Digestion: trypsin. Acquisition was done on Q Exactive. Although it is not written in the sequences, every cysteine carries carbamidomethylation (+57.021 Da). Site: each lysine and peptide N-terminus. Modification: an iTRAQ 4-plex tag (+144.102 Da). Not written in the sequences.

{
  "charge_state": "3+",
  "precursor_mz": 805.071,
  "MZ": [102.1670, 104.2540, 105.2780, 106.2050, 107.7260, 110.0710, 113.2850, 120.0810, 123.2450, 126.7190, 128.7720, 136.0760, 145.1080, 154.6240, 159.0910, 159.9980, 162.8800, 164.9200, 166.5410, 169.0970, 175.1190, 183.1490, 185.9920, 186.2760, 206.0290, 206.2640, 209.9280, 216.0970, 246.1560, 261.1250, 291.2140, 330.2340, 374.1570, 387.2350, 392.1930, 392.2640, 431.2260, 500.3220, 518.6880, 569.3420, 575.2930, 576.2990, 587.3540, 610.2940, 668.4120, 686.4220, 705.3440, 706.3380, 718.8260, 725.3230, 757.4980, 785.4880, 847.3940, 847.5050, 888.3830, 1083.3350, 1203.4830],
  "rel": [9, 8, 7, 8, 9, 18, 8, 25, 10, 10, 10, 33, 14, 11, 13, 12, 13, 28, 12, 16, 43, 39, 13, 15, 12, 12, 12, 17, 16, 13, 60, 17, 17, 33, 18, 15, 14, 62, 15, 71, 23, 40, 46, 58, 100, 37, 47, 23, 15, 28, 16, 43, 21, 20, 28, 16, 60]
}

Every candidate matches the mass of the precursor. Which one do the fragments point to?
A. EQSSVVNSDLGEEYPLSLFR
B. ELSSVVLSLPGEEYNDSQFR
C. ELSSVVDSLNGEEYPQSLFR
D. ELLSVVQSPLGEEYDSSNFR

D, sequence ELLSVVQSPLGEEYDSSNFR. Matched b and y ions: 1 for A, 2 for B, 2 for C and 10 for D.

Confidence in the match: confident
Annotation: [(120.0810, "F immonium"), (136.0760, "Y immonium"), (145.1080, "intact tag"), (175.1190, "y1"), (216.0970, "QS internal"), (246.1560, "a1"), (387.2350, "b2"), (500.3220, "b3"), (569.3420, "b4-H2O"), (587.3540, "b4"), (610.2940, "y5"), (668.4120, "b5-H2O"), (686.4220, "b5"), (725.3230, "y6"), (757.4980, "a6"), (785.4880, "b6"), (888.3830, "y7"), (1203.4830, "y10")]